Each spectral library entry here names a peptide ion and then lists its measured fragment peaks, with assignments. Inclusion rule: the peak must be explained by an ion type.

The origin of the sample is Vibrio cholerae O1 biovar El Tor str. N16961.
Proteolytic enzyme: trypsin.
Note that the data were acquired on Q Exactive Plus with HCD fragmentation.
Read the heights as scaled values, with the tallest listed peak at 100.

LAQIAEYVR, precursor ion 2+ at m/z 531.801
101.071 49 immonium Q
136.075 32 immonium Y
157.133 37 a2+
175.118 25 y1+
185.128 26 b2+
200.101 5 internal-AQ
201.086 6 internal-AE
313.185 41 b3+
430.733 7 y7-H2O++
437.248 24 y3+
566.290 22 y4+
637.327 100 y5+
750.413 65 y6+
861.432 17 y7-NH3+
878.466 35 y7+
949.502 22 y8+
Conf.: 0.99